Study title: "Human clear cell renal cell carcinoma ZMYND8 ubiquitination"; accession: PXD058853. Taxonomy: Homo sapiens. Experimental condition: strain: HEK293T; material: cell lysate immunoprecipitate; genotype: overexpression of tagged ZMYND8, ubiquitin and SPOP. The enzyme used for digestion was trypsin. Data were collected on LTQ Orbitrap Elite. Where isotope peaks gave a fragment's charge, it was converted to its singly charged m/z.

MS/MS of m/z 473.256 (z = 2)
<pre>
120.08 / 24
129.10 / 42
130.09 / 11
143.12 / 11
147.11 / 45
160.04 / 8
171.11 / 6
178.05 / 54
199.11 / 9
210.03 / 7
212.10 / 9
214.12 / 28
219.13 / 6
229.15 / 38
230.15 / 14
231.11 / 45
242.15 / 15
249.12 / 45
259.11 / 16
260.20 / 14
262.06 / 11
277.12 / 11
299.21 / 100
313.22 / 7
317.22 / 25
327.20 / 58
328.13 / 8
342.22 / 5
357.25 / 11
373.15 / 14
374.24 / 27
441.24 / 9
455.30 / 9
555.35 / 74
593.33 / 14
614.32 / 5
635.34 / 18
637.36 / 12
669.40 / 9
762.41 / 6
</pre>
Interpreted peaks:
imm(F): 120.08
y2: 229.15
a2: 249.12
b2-H2O: 259.11
b2: 277.12
int PTK: 327.20
y3: 357.25
b3-H2O: 373.15
int NPTK: 441.24
y5: 555.35
y6: 669.40
Likeliest peptide: EFNPTKPL [0.95]
Modified residues: none | Theoretical neutral mass: 944.4967 Da | From protein: Ataxin-2-like protein (ATXN2L, Q8WWM7) | Position in protein: 665-672 | Taxon: Homo sapiens | Observed mass: 944.497 Da | Specificity: one end was not made by the enzyme